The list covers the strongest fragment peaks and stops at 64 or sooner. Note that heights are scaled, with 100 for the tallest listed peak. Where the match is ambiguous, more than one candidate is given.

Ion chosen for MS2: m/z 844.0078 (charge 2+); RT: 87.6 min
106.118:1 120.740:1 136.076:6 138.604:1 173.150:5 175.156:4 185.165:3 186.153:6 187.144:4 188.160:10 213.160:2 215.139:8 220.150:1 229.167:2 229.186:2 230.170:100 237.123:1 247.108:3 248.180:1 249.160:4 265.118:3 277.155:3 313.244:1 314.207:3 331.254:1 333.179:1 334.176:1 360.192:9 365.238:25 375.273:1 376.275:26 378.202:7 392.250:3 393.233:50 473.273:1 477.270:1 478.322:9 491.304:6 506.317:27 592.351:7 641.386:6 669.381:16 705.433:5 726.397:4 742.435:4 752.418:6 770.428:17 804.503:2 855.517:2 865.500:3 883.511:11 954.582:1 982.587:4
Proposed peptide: [TMT6plex]-YLYTLVITDK[TMT6plex]
Confidence in the match: 0.99
Modified residues: a TMT 6/10/11-plex tag on the N-terminus and a TMT 6/10/11-plex tag on K10
Molecular formula: C75[13C]8H133N13[15N]2O21
Mass error: +0.1 ppm
Intensity explained: 88%
Protein: Large ribosomal subunit protein eL38 (RPL38, P63173)
Residues: 41-50
Neutral mass: 1686.001 Da
Interpreted peaks: y1 376.275, y2 491.304, y3 592.351, y4 705.433, y5 804.503, b1 393.233, b2 506.317, b3 669.381, b4 770.428, b5 883.511, b6 982.587, b4-18 752.418, b5-18 865.500, a1 365.238, a2 478.322, a3 641.386, a4 742.435, a5 855.517, a6 954.582, LV-28 internal 185.165, TL-28 internal 187.144, LV internal 213.160, TL internal 215.139, YT-28 internal 237.123, YT-18 internal 247.108, LY-28 internal 249.160, YT internal 265.118, LY internal 277.155, TLV internal 314.207, LYT-18 internal 360.192, LYT internal 378.202, YTLV internal 477.270, imm. Y 136.076, intact tag 230.170

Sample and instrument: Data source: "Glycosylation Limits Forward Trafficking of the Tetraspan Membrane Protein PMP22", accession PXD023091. The sample was obtained from Homo sapiens. Sample details: strain: HEK293; material: cell lysate; treatment: anti-myc co-immunoprecipitation (PMP22 bait); extract: anti-myc immunoprecipitate; method: TMT 6-plex, MudPIT LC-MS/MS. Digestion: trypsin. Note that fragmentation was by HCD.